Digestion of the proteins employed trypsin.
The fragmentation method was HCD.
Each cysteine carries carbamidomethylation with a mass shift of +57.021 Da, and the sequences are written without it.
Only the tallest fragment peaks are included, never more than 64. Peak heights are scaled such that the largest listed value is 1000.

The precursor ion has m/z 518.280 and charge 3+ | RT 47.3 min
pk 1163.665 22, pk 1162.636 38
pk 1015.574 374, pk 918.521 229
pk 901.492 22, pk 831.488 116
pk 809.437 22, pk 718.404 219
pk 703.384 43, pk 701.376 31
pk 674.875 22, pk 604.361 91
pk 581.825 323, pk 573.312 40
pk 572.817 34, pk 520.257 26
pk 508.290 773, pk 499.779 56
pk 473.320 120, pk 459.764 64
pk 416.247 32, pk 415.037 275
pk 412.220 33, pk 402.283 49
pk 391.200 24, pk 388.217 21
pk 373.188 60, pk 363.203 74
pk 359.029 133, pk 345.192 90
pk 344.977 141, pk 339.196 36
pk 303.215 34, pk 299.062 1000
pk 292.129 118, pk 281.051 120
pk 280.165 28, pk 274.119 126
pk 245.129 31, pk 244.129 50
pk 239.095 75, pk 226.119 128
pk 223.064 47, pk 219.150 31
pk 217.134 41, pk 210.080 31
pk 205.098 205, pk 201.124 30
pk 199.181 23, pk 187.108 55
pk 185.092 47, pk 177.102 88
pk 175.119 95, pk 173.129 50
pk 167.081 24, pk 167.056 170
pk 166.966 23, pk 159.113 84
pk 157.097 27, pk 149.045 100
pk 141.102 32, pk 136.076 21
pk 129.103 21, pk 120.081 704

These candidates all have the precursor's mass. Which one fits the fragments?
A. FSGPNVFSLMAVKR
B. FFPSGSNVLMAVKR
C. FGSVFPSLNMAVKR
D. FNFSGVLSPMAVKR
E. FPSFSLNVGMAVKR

Choose C, FGSVFPSLNMAVKR.

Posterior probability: 0.90
Identified fragments:
y(9)^2 508.29
immonium F 120.08
y(9) 1015.57
y(10)^2 581.83
y(8) 918.52
y(6) 718.40
b(2) 205.10
internal GSV-H2O 226.12
b(3)-H2O 274.12
y(4) 473.32
b(3) 292.13
y(7) 831.49
y(1) 175.12
y(5) 604.36
a(2) 177.10
internal SV-CO 159.11
a(4) 363.20
y(8)^2 459.76
b(4)-H2O 373.19
y(9)-NH3^2 499.78
internal SV 187.11
internal GSV 244.13
internal SL-CO 173.13
y(3) 402.28
internal PS 185.09
y(13)^2 703.38
internal FP-CO 217.13
y(10)-NH3^2 573.31
y(10) 1162.64
y(2) 303.22
y(10)-H2O^2 572.82
internal PSLN 412.22
y(7)^2 416.25
y(6)-NH3 701.38
internal FP 245.13
internal SL 201.12
internal PS-CO 157.10
b(5)-H2O 520.26
b(4) 391.20
internal PS-H2O 167.08
y(8)-NH3 901.49
y(12)^2 674.88